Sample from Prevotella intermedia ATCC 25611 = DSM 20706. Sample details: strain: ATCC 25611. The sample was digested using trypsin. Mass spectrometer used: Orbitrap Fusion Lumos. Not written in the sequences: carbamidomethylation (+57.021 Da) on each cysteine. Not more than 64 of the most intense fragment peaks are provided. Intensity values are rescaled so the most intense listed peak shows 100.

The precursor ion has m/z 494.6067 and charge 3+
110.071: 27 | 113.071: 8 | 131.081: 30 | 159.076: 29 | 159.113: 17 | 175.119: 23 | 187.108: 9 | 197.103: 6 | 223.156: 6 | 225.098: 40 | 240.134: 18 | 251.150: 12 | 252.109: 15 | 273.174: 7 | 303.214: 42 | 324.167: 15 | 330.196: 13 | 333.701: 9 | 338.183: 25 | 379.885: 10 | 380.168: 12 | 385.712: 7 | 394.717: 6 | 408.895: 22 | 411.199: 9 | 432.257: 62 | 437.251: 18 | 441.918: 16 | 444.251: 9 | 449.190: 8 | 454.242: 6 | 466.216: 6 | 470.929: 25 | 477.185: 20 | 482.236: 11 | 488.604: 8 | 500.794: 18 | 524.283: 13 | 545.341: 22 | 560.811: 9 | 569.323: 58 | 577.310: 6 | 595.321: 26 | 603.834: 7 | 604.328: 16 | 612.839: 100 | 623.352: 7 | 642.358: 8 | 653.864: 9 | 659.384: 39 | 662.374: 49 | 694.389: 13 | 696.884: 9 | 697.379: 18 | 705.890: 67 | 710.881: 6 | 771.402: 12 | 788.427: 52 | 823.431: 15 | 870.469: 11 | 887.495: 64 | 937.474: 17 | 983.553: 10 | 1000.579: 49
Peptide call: ASVSHLVENIEKR 99%
Modified residues: none; Chemical formula: C63H108N20O21; Theoretical neutral mass: 1480.7998 Da; Precursor mass error: -1.0 ppm; Share of listed intensity explained: 91%; Bond coverage: 12 of 12; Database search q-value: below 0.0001
Marked peaks:
175.119: y1
303.214: y2
432.257: y3
545.341: y4
273.174: y4^2
659.384: y5
330.196: y5^2
788.427: y6
394.717: y6^2
887.495: y7
444.251: y7^2
1000.579: y8
500.794: y8^2
569.323: y9^2
612.839: y10^2
408.895: y10^3
662.374: y11^2
441.918: y11^3
705.890: y12^2
470.929: y12^3
159.076: b2
482.236: b5
595.321: b6
694.389: b7
823.431: b8
937.474: b9
642.358: y5-NH3
771.402: y6-NH3
385.712: y6-H2O^2
870.469: y7-NH3
983.553: y8-NH3
560.811: y9-NH3^2
603.834: y10-H2O^2
604.328: y10-NH3^2
653.864: y11-NH3^2
696.884: y12-H2O^2
697.379: y12-NH3^2
240.134: b3-H2O
577.310: b6-H2O
131.081: a2
454.242: a5
488.604: precursor-H2O^3
159.113: int SV-CO
187.108: int SV
197.103: int SH-CO
223.156: int HL-CO
225.098: int SH
251.150: int HL
324.167: int VSH
338.183: int SHL
411.199: int SVSH
437.251: int VSHL
110.071: H immonium